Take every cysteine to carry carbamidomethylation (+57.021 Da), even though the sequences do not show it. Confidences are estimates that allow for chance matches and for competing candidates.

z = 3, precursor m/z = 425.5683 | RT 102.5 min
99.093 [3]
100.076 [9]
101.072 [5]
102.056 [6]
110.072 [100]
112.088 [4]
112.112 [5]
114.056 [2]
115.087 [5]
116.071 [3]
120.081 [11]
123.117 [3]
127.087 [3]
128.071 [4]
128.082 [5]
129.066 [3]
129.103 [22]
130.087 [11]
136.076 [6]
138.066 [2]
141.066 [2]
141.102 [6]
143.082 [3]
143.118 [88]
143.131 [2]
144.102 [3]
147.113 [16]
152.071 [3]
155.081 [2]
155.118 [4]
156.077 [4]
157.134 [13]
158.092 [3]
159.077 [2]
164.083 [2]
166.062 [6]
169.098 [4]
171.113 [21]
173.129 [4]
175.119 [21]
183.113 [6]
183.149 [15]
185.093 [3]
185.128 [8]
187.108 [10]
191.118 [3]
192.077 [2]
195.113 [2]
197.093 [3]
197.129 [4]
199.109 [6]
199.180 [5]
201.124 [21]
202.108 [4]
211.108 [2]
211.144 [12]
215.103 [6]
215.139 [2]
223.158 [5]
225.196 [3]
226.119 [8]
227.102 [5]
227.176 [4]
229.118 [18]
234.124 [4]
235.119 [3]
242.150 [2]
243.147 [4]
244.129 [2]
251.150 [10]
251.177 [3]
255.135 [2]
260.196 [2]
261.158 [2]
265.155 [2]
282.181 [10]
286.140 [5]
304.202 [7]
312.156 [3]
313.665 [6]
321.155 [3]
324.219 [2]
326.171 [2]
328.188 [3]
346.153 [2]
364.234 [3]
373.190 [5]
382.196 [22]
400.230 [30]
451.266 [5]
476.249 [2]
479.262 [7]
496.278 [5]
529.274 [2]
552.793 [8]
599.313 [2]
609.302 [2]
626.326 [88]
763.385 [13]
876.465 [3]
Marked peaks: 175.119: y1 +R | 400.230: y3 +PQ | 529.274: y4 +E | 626.326: y5 +P | 313.665: y5++ | 763.385: y6 +H | 382.196: y6++ | 876.465: y7 +L | 552.793: y9++ +DL | 171.113: b2 +AV | 286.140: b3 +D | 158.092: y1-NH3 | 609.302: y5-NH3 | 373.190: y6-H2O++ | 143.118: a2 | 187.108: internal VD-CO | 199.109: internal PE-CO | 199.180: internal LL-CO | 201.124: internal DL-CO | 215.103: internal VD | 226.119: internal PQ | 227.102: internal PE | 227.176: internal LL | 229.118: internal DL | 235.119: internal HP | 251.150: internal LH | 328.188: internal VDL | 364.234: internal LLH | 479.262: internal DLLH | 101.072: immonium Q | 102.056: immonium E | 110.072: immonium H | 112.088: immonium R-NH3
Best hit: AVDLLHPEPQR (0.99)
Elemental formula: C56H91N17O17; Error: +4.1 ppm; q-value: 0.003; From protein: Small ribosomal subunit protein eS27 (rps-27, Q9TXP0); Location: 4-14; Protein's organism: Caenorhabditis elegans; Neutral mass: 1273.683 Da

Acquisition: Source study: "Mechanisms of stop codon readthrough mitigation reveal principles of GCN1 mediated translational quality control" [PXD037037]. Species listed for the study: Caenorhabditis elegans and Homo sapiens. enzyme=trypsin. The measurements used Q Exactive HF as the mass spectrometer and HCD for fragmentation.